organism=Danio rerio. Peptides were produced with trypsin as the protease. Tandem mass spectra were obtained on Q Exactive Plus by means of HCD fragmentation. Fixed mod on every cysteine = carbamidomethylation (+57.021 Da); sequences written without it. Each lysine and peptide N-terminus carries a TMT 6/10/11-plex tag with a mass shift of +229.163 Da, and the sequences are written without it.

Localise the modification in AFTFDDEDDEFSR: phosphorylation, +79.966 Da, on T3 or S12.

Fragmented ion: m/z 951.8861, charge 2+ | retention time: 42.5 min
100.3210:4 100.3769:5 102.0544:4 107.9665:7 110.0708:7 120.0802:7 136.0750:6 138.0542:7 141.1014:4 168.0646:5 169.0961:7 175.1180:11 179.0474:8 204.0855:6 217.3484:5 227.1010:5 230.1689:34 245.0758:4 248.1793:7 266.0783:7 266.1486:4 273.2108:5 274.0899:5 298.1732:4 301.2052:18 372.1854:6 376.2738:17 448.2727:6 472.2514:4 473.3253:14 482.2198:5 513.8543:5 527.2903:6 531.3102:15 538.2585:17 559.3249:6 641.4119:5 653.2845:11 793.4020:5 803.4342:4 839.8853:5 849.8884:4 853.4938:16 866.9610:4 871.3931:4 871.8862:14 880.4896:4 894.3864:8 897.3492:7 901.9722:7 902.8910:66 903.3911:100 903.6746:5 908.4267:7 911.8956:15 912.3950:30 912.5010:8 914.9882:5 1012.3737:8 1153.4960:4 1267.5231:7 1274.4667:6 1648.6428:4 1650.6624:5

Localization to T3 is in line with y4 at 538.2585, y5 at 653.2845 and y8 at 1012.3737; localization to S12 is not. The peptide is AFT[+79.9663]FDDEDDEFSR, with the modification on T3.

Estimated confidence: 99%
Peak labels: 175.1180 -> y1, 538.2585 -> y4, 653.2845 -> y5, 897.3492 -> y7, 1012.3737 -> y8, 1274.4667 -> y10, 301.2052 -> b1, 448.2727 -> b2, 531.3102 -> b3-H3PO4, 793.4020 -> b5-H3PO4, 908.4267 -> b6-H3PO4, 1267.5231 -> b9-H3PO4, 273.2108 -> a1, 902.8910 -> p-H3PO4++, 102.0544 -> Imm-E, 120.0802 -> Imm-F, 230.1689 -> cleaved tag, 903.3911 -> p-H3PO4++ iso1